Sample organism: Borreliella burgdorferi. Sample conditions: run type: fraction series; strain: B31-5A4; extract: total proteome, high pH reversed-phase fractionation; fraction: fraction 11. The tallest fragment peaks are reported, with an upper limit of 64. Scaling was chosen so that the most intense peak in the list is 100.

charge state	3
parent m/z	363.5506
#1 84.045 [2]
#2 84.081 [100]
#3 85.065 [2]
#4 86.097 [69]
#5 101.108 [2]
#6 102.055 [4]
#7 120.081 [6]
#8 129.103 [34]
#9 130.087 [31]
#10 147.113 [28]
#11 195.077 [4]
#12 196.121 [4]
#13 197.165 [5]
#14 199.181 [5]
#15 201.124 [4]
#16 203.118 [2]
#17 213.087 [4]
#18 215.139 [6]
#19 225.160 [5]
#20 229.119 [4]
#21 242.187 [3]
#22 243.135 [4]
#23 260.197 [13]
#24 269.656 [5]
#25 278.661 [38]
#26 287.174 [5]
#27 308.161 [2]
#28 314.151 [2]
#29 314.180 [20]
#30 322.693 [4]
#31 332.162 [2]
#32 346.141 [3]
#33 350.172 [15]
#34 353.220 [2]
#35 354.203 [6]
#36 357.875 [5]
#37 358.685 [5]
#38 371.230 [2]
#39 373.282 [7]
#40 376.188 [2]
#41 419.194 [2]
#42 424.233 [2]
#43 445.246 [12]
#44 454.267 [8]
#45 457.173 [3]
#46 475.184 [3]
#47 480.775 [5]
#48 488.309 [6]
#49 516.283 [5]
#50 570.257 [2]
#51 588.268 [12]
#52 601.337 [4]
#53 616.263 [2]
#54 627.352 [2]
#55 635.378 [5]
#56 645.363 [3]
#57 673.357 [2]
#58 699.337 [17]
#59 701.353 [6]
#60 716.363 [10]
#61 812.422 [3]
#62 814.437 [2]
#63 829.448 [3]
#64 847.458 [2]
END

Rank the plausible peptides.
1. IPYLNN(deam)ILK [98%]

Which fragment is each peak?
y1 at 147.113, y2 at 260.197, y3 at 373.282, y4 at 488.309, b5 at 601.337, b6 at 716.363, b7 at 829.448, y1-H2O at 129.103, y1-NH3 at 130.087, y2-H2O at 242.187, b6-NH3 at 699.337, b7-NH3 at 812.422, parent-NH3 3+ at 357.875, imm. K-NH3 at 84.081, imm. L/I at 86.097, imm. K at 101.108